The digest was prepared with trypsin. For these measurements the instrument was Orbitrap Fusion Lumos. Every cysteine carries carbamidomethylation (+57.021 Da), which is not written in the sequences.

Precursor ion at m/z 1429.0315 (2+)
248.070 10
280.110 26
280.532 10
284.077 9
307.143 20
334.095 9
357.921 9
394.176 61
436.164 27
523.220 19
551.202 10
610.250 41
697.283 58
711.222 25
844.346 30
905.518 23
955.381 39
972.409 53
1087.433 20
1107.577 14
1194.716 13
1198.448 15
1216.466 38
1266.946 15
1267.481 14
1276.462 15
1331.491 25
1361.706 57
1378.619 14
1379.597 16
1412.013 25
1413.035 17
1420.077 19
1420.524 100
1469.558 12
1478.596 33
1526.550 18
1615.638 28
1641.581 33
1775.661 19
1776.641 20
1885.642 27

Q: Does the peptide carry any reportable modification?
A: No, none to report.

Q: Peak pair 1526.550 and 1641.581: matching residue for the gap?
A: Measured gap 115.031 versus residue mass 115.027: a match to aspartate (D).

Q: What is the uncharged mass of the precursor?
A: It is 2856.048 Da, since (m/z − 1.00728) × 2 gives that value.

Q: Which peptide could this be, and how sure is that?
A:
1. CFQCDENKCHFDEDQFSSESCK	confident, 99%

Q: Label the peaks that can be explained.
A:
| m/z | ion |
|---|---|
| 307.143 | y2+ |
| 394.176 | y3+ |
| 523.220 | y4+ |
| 610.250 | y5+ |
| 697.283 | y6+ |
| 844.346 | y7+ |
| 972.409 | y8+ |
| 1087.433 | y9+ |
| 1216.466 | y10+ |
| 1331.491 | y11+ |
| 1478.596 | y12+ |
| 1615.638 | y13+ |
| 1775.661 | y14+ |
| 436.164 | b3+ |
| 711.222 | b5+ |
| 1526.550 | b11+ |
| 1641.581 | b12+ |
| 1885.642 | b14+ |
| 955.381 | y8-NH3+ |
| 1198.448 | y10-H2O+ |
| 1266.946 | b20-H2O++ |
| 280.110 | a2+ |
| 1420.524 | prec-NH3++ |
| 248.070 | int. SC |

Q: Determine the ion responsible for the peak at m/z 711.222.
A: The peak at m/z 711.222 is the ion b5+, which here means the first 5 residues (CFQCD), charge 1+.